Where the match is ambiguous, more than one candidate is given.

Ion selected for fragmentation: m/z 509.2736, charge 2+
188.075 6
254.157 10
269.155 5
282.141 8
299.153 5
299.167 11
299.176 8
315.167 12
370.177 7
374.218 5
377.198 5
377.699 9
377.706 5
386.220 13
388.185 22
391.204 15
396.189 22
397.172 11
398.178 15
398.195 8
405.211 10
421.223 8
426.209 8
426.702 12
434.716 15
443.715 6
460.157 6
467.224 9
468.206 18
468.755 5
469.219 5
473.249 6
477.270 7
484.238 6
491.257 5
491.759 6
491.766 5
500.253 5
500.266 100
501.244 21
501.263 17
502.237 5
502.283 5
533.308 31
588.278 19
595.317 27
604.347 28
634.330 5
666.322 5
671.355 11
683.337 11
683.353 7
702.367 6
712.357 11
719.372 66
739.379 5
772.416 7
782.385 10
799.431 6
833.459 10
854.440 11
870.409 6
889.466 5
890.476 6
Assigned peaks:
282.141,b(3)-NH3+
299.167,b(3)+
315.167,int(DAK)
386.220,int(AKW)
391.204,b(7)-H2O++
396.189,b(4)-H2O+
397.172,b(4)-NH3+
405.211,y(3)+
434.716,b(8)-H2O++
467.224,b(5)-H2O+
468.206,b(5)-NH3+
473.249,int(AKWS)
500.266,prec-H2O++
501.244,int(DAKW)
533.308,y(4)+
595.317,b(6)-H2O+
604.347,y(5)+
719.372,y(6)+
782.385,b(7)-NH3+
889.466,y(8)+
Best candidate: QGIDAKWSL (near certain, 99%)
Modified residues: none | Elemental formula: C46H72N12O14 | Calculated mass: 1016.5291 Da | Mass error: +3.5 ppm | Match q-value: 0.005 | Source protein: Enhancer of mRNA-decapping protein 3 (Edc3, Q8K2D3) | Residues the ladder does not order: G2-I3, W7-L9

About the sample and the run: Source organism: Mus musculus. Digestion protocol: none (no protease). Mass spectrometer: timsTOF HT.